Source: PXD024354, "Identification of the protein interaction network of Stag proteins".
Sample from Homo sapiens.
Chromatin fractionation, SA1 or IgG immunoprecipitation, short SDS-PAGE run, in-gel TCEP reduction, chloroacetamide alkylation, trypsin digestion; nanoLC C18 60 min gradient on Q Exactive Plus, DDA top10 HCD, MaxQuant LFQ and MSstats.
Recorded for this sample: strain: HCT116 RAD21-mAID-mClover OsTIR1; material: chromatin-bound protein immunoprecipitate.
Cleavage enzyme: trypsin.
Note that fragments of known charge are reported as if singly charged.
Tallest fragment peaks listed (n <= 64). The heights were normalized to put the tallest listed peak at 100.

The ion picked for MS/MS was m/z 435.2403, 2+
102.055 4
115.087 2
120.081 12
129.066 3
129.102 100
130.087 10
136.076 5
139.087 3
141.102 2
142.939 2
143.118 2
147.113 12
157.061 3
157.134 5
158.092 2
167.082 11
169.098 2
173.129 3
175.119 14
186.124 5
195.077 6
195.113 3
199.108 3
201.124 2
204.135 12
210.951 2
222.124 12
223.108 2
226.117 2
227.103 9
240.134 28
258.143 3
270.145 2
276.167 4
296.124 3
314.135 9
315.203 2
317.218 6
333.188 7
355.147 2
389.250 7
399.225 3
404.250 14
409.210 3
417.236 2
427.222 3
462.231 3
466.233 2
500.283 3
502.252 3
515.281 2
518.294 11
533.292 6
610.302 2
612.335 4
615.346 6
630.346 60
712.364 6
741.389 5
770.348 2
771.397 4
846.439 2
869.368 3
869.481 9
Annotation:
147.113	y1
204.135	y2
317.218	y3
404.250	y4
533.292	y5
630.346	y6
240.134	b2
466.233	b4
129.102	y1-H2O
130.087	y1-NH3
186.124	y2-H2O
515.281	y5-H2O
258.143	y5-H2O 2+
612.335	y6-H2O
222.124	b2-H2O
223.108	b2-NH3
296.124	PES-H2O internal
314.135	PES internal
427.222	PESL internal
102.055	immonium E
Sequences that fit:
  [-17.0265]-QKPESLGK | 0.99
From protein: HEAT repeat-containing protein 1 (HEATR1, Q9H583) | Protein's organism: Homo sapiens | Observed mass: 868.466 Da | Residues whose order the peaks leave open: Q1-K2